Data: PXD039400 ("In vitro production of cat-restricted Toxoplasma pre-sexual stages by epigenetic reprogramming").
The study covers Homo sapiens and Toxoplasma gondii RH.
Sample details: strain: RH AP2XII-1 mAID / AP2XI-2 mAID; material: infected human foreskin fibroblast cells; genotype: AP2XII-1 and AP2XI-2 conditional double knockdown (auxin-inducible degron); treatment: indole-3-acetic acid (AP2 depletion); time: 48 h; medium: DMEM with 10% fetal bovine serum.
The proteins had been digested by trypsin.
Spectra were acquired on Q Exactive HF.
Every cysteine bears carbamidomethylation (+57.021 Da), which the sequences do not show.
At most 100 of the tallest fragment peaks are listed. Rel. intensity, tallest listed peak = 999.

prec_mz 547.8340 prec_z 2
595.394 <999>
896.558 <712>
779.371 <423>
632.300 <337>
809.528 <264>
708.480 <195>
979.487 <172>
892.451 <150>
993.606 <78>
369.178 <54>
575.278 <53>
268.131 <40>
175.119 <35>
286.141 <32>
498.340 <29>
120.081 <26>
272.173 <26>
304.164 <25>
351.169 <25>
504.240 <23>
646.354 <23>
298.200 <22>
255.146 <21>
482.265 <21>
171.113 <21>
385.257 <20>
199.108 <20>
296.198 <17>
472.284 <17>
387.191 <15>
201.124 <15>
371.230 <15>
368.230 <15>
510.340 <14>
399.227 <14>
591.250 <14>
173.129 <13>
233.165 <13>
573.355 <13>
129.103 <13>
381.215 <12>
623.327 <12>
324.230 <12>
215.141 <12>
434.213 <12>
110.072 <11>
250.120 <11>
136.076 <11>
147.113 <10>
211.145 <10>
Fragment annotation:
- y1, 175.119
- y2, 272.173
- y3, 385.257
- y4, 498.340
- y5, 595.394
- y5 2+, 298.200
- y6, 708.480
- y7, 809.528
- y8, 896.558
- y9, 993.606
- b2, 199.108
- b3, 286.141
- b4, 387.191
- y2-NH3, 255.146
- y3-NH3, 368.230
- b3-H2O, 268.131
- b4-H2O, 369.178
- b5-H2O, 482.265
- a2, 171.113
- internal LP, 211.145
- internal TL, 215.141
- internal LPI, 324.230
- internal PSTL, 399.227
Leading candidate: TPSTLPILPR - confident
Chemical formula: C50H87N13O14
Precursor error: +3.6 ppm
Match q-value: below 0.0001
Protein match: Cytoadherence-linked asexual protein (BN1205_013470, B6KQU6)
Organism: Toxoplasma gondii
Stretches of unproven order: none